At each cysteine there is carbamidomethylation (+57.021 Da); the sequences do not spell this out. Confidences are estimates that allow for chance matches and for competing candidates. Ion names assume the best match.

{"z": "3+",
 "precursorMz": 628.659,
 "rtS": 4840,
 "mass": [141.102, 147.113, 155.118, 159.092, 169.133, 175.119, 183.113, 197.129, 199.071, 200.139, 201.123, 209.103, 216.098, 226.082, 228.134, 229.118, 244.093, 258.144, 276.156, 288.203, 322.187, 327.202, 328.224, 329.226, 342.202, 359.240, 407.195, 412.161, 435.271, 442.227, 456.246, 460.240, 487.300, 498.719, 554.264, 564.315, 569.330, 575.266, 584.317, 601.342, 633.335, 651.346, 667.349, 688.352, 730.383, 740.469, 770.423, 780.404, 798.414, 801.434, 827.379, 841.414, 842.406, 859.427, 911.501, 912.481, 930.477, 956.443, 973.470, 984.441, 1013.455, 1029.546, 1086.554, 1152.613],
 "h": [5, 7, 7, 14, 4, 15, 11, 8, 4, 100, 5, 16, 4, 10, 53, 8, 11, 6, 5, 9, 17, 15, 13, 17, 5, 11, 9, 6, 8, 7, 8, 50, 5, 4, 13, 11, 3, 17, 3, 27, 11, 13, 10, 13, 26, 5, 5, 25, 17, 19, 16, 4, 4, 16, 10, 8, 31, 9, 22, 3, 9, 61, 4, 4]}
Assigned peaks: y5 601.342; y6 730.383; b7-H2O 780.404; y8 973.470; b7 798.414; b3 322.187; y7 859.427; b2 209.103; y1 175.119; b6 651.346; b6-H2O 633.335; b5 564.315; y3 359.240; b8 911.501; y8-NH3 956.443; y2 288.203; b4 435.271; y4 487.300; a7 770.423; y7-H2O 841.414; y7-NH3 842.406; y9 1086.554; y5-NH3 584.317
Interpretation: AHILESFLNEENQALR
Chance of being right: 0.99
Close rivals: none in contention
Backbone bonds with an ion: 14 of 15; Protein: Ribosomal protein L34 (GL50803_0036069, A8BMF7); Residues whose order the peaks leave open: A1-H2

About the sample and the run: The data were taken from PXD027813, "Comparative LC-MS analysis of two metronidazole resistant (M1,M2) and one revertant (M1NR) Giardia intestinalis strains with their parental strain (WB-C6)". Sample origin: Giardia lamblia ATCC 50803. Proteomic comparison of two UV-mutagenesis-derived, in vitro selected metronidazole-resistant Giardia intestinalis lines (M1, M2) and a spontaneous sensitive revertant (M1NR) with their parental line WB-C6, to find changes underlying metronidazole resistance. Four replicates per line were grown without metronidazole; M1 was also grown with 20 µM metronidazole. Sample details: material: trophozoite cells; medium: TYI-S-33; strain: WB-C6; genotype: parental, metronidazole sensitive. Digestion was done with trypsin. Instrument: Q Exactive Plus; fragmentation: HCD.